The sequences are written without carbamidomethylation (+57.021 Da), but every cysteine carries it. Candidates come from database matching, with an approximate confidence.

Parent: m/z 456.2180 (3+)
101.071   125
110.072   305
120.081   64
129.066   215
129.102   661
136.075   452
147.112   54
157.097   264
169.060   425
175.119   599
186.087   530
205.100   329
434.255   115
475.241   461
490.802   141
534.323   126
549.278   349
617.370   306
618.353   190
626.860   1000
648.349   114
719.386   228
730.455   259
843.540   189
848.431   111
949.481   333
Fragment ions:
  101.071 imm Q
  169.060 b2-NH3
  175.119 y1
  186.087 b2
  434.255 y3
  475.241 y8++
  549.278 y4
  648.349 y5
  719.386 y6
  848.431 y7
  949.481 y8
Rank 1: GQTMTEAVDKMR, 0.99
Monoisotopic mass: 1365.6381 Da | Backbone bonds with an ion: 8 of 11 | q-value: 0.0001 | Protein's organism: Pseudomonas putida | Neutral mass: 1365.632 Da

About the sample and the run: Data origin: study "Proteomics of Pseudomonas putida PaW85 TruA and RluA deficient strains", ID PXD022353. Sample: Pseudomonas putida KT2440. The sample: strain: PaW85 (KT2440 isogenic); material: whole cells; genotype: wild type; medium: M9 glucose + casamino acids; time: mid-log phase. Digestion of the proteins employed trypsin. The mass spectrometer was LTQ Orbitrap XL.